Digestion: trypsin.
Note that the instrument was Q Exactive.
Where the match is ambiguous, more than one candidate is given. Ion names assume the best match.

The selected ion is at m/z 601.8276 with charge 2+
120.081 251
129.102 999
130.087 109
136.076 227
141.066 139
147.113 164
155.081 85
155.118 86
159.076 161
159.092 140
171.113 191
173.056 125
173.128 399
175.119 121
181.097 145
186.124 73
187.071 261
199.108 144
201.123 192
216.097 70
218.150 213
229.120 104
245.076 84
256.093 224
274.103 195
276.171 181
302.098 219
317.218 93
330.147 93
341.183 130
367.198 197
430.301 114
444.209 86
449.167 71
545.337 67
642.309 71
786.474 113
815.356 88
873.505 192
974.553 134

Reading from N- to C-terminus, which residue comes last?
K, lysine.

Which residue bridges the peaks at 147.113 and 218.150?
Difference 71.037, in line with alanine (A) (residue mass 71.037).

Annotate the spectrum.
147.113 = y_1; 218.150 = y_2; 317.218 = y_3; 430.301 = y_4; 786.474 = y_8; 873.505 = y_9; 974.553 = y_10; 330.147 = b_3; 129.102 = y_1-H2O; 130.087 = y_1-NH3; 201.123 = y_2-NH3; 216.097 = internal SGA

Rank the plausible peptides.
MPTSGAIDLVAK 99%